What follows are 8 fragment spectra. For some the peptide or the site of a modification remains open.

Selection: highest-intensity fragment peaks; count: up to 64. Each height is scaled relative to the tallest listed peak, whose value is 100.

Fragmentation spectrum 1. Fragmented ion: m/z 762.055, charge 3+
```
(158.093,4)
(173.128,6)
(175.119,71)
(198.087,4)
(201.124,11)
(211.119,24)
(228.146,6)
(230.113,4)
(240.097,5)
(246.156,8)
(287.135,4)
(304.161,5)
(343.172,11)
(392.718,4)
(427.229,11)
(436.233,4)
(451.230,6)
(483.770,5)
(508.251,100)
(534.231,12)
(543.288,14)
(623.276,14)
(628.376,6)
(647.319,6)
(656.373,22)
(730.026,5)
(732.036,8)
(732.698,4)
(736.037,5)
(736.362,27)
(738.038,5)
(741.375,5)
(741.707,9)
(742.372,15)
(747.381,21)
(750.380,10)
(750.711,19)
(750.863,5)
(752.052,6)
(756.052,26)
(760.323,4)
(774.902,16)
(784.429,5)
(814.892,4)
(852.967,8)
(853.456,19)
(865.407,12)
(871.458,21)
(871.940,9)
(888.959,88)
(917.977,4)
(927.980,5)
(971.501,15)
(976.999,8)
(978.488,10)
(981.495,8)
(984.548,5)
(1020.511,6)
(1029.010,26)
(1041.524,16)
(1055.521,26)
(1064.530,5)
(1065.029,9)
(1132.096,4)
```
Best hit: unknown

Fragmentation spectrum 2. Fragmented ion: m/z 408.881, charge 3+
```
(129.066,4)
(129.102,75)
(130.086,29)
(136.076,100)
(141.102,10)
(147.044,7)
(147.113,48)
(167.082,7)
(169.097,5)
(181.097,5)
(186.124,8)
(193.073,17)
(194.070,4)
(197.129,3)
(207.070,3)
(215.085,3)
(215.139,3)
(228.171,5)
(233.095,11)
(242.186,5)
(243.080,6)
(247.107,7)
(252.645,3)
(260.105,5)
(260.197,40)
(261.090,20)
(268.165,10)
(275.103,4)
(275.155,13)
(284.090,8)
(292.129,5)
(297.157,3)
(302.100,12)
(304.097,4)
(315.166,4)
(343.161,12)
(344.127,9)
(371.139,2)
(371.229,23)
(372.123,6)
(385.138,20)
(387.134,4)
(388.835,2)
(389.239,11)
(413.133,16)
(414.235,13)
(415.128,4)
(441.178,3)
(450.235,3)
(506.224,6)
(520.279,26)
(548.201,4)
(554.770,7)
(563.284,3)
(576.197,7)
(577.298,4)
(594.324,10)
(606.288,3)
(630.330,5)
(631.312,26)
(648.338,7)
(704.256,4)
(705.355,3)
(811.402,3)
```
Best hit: VK[Carbamidomethyl]EYQMELK, 40%; else [Carbamidomethyl]-VKEYQMELK, 20%; else VKE[Carbamidomethyl]YQMELK, 15%
Positional isomers that this scan does not fully resolve.
Peak labels, assuming the first:
* 136.076 = Imm-Y
* 129.102 = y1-H2O
* 147.113 = y1
* 260.197 = y2
* 130.086 = y1-NH3
* 520.279 = y4
* 631.312 = y5-NH3
* 371.229 = y3-H2O
* 261.090 = int(ME)
* 414.235 = b3
* 233.095 = int(ME-CO)
* 389.239 = y3
* 268.165 = b2-NH3
* 554.770 = y8-NH3(2+)
* 648.338 = y5
* 243.080 = int(ME-H2O)
* 242.186 = y2-H2O
* 292.129 = int(YQ)
* 630.330 = y5-H2O
* 260.105 = int(QM)
* 577.298 = b4
* 315.166 = int(K[Carbamidomethyl]E)
* 563.284 = y8(2+)
* 811.402 = y6
* 606.288 = int(K[Carbamidomethyl]EYQ)
* 705.355 = b5
* 297.157 = int(K[Carbamidomethyl]E-H2O)

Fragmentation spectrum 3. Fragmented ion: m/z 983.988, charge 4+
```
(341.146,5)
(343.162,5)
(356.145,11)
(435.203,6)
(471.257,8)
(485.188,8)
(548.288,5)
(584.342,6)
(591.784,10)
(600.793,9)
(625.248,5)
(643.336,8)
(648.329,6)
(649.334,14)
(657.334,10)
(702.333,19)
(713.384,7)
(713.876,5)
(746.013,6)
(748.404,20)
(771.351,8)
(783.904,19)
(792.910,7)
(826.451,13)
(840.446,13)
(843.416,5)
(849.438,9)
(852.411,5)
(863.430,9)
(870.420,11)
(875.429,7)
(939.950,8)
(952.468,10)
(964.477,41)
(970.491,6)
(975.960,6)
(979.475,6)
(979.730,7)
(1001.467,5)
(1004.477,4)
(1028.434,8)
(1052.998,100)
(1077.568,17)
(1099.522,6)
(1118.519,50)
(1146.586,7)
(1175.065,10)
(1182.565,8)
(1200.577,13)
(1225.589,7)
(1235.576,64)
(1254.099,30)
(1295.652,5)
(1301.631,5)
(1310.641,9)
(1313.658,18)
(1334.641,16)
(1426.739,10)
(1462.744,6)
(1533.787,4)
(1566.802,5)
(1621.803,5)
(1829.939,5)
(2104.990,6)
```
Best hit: LKNDIEEQETLLGTIMPEEESAKVC[Carbamidomethyl]LTD[Dehydrated]VTIM[Oxidation]ER, 30%; else LKNDIEEQETLLGTIMPEEESAKVC[Carbamidomethyl]LTDVTIM[Oxidation]E[Dehydrated]R, 25%; else LKNDIEEQETLLGTIMPEEESAKVC[Carbamidomethyl]LTDVT[Dehydrated]IM[Oxidation]ER, 20%; else LKNDIEEQETLLGTIMPEEESAKVC[Carbamidomethyl]LT[Dehydrated]DVTIM[Oxidation]ER, 15%
Positional isomers that this scan does not fully resolve.
Peak labels, assuming the first:
* 1052.998 = y18(2+)
* 1235.576 = y10
* 1118.519 = y19(2+)
* 1254.099 = y22(2+)
* 783.904 = b14-H2O(2+)
* 702.333 = y18(3+)
* 1313.658 = b11
* 1334.641 = y11
* 840.446 = b15-H2O(2+)
* 1200.577 = b10
* 356.145 = int(PEE)
* 657.334 = b11(2+)
* 1175.065 = y20(2+)
* 952.468 = b8-H2O
* 591.784 = b10-H2O(2+)
* 1426.739 = b12
* 1310.641 = y23(2+)
* 600.793 = b10(2+)
* 485.188 = int(PEEE)
* 939.950 = y16(2+)
* 1182.565 = b10-H2O
* 471.257 = b4
* 713.384 = b6
* 875.429 = y15(2+)
* 1225.589 = y21(2+)
* 979.730 = p-NH3(4+)
* 792.910 = b14(2+)
* 2104.990 = y18
* 648.329 = b11-H2O(2+)
* 1462.744 = y12
* 584.342 = b5
* 979.475 = p-H2O(4+)
* 746.013 = y19(3+)
* 1099.522 = b9
* 970.491 = b8
* 1301.631 = y23-H2O(2+)
* 1566.802 = b14-H2O
* 843.416 = y7-H2O
* 713.876 = b12(2+)
* 1295.652 = b11-H2O
* 343.162 = int(NDI)
* 1533.787 = y13
* 1004.477 = y17(2+)

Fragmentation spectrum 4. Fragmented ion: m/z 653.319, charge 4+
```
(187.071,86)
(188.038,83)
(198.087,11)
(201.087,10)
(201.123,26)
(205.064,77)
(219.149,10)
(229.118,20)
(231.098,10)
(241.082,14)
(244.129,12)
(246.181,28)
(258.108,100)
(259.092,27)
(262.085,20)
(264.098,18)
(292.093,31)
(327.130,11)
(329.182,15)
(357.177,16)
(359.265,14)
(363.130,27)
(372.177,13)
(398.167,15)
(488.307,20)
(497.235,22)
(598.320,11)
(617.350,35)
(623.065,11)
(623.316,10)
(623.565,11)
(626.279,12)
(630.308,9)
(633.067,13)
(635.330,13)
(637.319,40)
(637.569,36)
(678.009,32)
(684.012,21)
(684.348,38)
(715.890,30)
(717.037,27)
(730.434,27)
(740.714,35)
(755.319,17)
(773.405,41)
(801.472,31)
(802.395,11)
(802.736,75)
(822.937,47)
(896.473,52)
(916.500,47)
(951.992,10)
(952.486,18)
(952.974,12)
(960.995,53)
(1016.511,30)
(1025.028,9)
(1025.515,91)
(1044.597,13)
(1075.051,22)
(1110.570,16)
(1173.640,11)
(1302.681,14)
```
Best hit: GM[Oxidation]GEAVQ[Deamidated]EFVDKEEKDAIEELVK, 95%
Elemental formula: C112H180N26O43S | Intensity explained: 81%
Peak labels:
* 258.108 = int(GEA)
* 1025.515 = y17(2+)
* 187.071 = int(GE)
* 205.064 = b2
* 802.736 = y21(3+)
* 960.995 = y16(2+)
* 896.473 = y15(2+)
* 822.937 = y14(2+)
* 916.500 = y8
* 773.405 = y13(2+)
* 637.319 = p-CH4SO(4+)
* 684.348 = y17(3+) 13C
* 637.569 = p-CH4SO(4+) 13C
* 740.714 = y19(3+)
* 617.350 = y5
* 801.472 = y7
* 715.890 = y12(2+)
* 1016.511 = y17-H2O(2+)
* 246.181 = y2
* 730.434 = y6
* 259.092 = int(Q[Deamidated]E)
* 717.037 = y18(3+)
* 201.123 = int(VQ[Deamidated]-CO)
* 1075.051 = y18(2+)
* 497.235 = b6-CH4SO
* 684.012 = y17(3+)
* 229.118 = int(VQ[Deamidated])
* 488.307 = y4
* 262.085 = b3
* 952.486 = y16-NH3(2+)
* 755.319 = b8-CH4SO
* 357.177 = int(GEAV)
* 1110.570 = y19(2+)
* 398.167 = b5-CH4SO
* 1302.681 = y11
* 359.265 = y3
* 241.082 = int(Q[Deamidated]E-H2O)
* 1044.597 = y9
* 372.177 = int(IEE)
* 244.129 = int(DK)
* 626.279 = b7-CH4SO
* 1173.640 = y10
* 327.130 = b4-CH4SO
* 198.087 = b3-CH4SO
* 951.992 = y16-H2O(2+)
* 231.098 = int(Q[Deamidated]E-CO)
* 201.087 = int(EA)

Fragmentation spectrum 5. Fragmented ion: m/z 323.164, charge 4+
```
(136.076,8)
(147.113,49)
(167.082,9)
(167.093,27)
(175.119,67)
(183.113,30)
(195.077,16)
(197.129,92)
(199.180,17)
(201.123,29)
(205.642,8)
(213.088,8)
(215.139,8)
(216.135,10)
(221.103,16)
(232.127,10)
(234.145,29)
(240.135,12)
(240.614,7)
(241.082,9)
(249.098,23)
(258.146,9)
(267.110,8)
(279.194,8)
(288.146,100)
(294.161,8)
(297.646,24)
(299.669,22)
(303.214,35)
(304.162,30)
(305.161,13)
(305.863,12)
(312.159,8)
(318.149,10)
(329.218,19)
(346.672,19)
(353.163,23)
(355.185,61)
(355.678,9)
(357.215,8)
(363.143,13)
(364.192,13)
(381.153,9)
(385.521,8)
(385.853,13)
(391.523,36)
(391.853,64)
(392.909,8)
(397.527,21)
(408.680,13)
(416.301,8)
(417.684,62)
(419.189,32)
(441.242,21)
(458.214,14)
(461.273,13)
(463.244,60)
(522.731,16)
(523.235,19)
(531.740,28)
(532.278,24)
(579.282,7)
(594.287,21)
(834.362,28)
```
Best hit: VKEVEE[Dehydrated]MC[Carbamidomethyl]KR, 80%; else VKEVE[Dehydrated]EMC[Carbamidomethyl]KR, 5%
Positional isomers that this scan does not fully resolve.
Peak labels, assuming the first:
* 175.119 = y1
* 417.684 = y6(2+)
* 463.244 = y3
* 303.214 = y2
* 834.362 = y6
* 531.740 = y8(2+)
* 297.646 = y4(2+)
* 353.163 = y5(2+)
* 397.527 = y9(3+)
* 594.287 = y4
* 523.235 = y8-H2O(2+) 13C
* 329.218 = a3
* 522.731 = y8-H2O(2+)
* 458.214 = y7-H2O(2+)
* 408.680 = y6-H2O(2+)
* 232.127 = y3(2+)
* 357.215 = b3

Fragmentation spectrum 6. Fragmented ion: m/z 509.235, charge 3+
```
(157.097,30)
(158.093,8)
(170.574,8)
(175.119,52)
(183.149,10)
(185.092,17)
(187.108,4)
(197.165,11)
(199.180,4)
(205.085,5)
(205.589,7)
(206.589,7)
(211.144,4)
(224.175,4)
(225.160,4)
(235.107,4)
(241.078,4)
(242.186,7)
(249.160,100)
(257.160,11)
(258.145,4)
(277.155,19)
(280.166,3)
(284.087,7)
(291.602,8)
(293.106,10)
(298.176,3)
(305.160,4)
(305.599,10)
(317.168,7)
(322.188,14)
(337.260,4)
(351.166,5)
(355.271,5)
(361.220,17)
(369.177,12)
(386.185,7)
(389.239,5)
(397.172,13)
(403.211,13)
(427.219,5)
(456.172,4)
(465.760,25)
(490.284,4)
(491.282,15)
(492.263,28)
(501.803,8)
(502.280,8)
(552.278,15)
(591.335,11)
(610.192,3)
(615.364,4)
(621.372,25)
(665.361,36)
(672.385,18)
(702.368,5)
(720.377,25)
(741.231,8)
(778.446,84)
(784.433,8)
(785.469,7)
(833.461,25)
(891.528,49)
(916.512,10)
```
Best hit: RRDEMLGLVPMR with an iron(III) ion in place of three protons (+52.911 Da); the site is not settled, 90%
Peak labels:
* 175.119 = y1
* 672.385 = y6
* 403.211 = y3
* 305.599 = b4(2+)
* 916.512 = y8
* 502.280 = y4
* 741.231 = b5
* 158.093 = y1-NH3
* 386.185 = y3-NH3
* 785.469 = y7
* 241.078 = b3(2+)
* 615.364 = y5
* 456.172 = b7(2+)
* 610.192 = b4

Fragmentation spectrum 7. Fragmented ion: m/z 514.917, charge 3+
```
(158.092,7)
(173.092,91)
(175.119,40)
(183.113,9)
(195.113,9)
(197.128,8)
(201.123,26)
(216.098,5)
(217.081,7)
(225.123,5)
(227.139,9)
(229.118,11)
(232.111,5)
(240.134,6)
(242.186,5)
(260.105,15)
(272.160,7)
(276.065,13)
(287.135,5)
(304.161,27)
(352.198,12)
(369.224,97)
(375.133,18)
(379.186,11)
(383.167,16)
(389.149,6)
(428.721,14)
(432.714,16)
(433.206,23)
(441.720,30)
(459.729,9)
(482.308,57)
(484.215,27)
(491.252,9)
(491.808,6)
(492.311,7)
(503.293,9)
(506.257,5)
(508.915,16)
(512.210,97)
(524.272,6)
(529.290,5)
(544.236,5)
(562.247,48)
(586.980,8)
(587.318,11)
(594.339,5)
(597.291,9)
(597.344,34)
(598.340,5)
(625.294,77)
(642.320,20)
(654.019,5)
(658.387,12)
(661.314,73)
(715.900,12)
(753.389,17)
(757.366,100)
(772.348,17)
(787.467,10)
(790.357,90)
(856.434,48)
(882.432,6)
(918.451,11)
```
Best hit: RN[Ammonia-loss]EELKEVEEER, 70%
Peak labels:
* 512.210 = b4
* 790.357 = y6
* 625.294 = b5
* 661.314 = y5
* 562.247 = y4
* 175.119 = y1
* 441.720 = b7(2+)
* 484.215 = a4
* 304.161 = y2
* 201.123 = int(EV-CO)
* 433.206 = y3
* 772.348 = y6-H2O
* 753.389 = b6
* 432.714 = b7-H2O(2+)
* 508.915 = p-H2O(3+)
* 383.167 = b3
* 229.118 = int(EV)
* 918.451 = y7
* 459.729 = y7(2+)
* 491.252 = b8(2+)
* 158.092 = y1-NH3
* 882.432 = b7
* 544.236 = y4-H2O
* 287.135 = y2-NH3
* 242.186 = int(LK)

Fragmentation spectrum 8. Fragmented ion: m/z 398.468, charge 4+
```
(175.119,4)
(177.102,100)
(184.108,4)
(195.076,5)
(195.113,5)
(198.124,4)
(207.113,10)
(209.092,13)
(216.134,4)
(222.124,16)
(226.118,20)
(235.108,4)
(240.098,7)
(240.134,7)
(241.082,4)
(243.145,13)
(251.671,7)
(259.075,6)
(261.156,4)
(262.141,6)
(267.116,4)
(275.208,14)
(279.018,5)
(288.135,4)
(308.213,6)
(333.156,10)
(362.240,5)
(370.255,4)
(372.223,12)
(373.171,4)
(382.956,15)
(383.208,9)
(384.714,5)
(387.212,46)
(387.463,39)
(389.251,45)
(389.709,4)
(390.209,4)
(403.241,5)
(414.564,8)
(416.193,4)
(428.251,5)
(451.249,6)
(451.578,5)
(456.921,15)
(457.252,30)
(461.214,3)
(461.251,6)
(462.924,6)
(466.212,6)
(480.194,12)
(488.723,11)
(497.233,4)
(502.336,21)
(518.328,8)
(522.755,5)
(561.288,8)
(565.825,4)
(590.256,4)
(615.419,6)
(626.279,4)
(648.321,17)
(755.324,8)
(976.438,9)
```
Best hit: [Carbamidomethyl]-FQQEKEELINKK, 85%
Elemental formula: C70H115N19O23 | Intensity explained: 38%
Peak labels:
* 177.102 = a1
* 389.251 = y3
* 502.336 = y4
* 275.208 = y2
* 372.223 = y3-NH3
* 488.723 = b7(2+)
* 333.156 = b2
* 976.438 = b7
* 251.671 = y4(2+)
* 615.419 = y5
* 462.924 = y11(3+)
* 308.213 = y5(2+)
* 428.251 = y7-H2O(2+)
* 590.256 = b4
* 565.825 = y9(2+)
* 461.214 = b3

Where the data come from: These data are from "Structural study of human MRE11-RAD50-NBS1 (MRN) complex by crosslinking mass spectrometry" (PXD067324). The sample under study is from Homo sapiens. Crosslinking mass spectrometry of purified recombinant human MRE11-RAD50-NBS1 (MRN) complex bound to DNA in the presence of ATM, to support cryo-EM structural models of DNA end sensing. One crosslinked gel sample was injected twice with two stepped collision energy settings. The protease here was trypsin. Acquisition was done on Orbitrap Exploris 480. Fragment peaks have been charge-reduced to 1+ wherever their charge could be determined.